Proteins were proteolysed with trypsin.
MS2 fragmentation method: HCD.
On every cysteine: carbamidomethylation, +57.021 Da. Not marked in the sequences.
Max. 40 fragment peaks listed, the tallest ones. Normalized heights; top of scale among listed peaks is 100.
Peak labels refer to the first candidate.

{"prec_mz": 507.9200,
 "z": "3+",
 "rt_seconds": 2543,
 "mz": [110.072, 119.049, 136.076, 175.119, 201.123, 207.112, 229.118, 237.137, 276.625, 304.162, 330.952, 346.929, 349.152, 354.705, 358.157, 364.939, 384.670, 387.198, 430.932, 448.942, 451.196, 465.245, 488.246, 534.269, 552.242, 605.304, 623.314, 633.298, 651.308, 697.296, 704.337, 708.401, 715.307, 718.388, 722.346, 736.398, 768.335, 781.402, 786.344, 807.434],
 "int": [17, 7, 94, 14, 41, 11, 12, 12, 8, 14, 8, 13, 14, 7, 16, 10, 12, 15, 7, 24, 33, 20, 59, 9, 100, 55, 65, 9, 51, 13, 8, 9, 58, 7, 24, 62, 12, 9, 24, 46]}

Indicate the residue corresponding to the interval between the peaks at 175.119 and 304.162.
The separation is 129.043, consistent with glutamate (E) at residue mass 129.043.

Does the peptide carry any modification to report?
Yes, oxidation on M11.

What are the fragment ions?
175.12 y1 +R | 304.16 y2 +E | 451.20 y3 +M[Oxidation] | 552.24 y4 +T | 276.63 y4++ | 715.31 y5 +Y | 358.16 y5++ | 786.34 y6 +A | 229.12 b2 +DI | 465.25 b4 +VH | 623.31 b6 +SA | 736.40 b7 +L | 807.43 b8 +A | 387.20 y3-CH4SO | 488.25 y4-CH4SO | 651.31 y5-CH4SO | 697.30 y5-H2O | 349.15 y5-H2O++ | 722.35 y6-CH4SO | 768.34 y6-H2O | 384.67 y6-H2O++ | 534.27 b5-H2O | 605.30 b6-H2O | 718.39 b7-H2O | 201.12 a2 | 708.40 a7 | 237.14 internal-VH | 110.07 immonium H | 136.08 immonium Y

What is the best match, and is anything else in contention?
1) DIVHSALAYTM[Oxidation]ER | 99%

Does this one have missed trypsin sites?
Count: 0.

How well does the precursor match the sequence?
Calculation gives m/z 507.9171, hence an error of +5.8 ppm.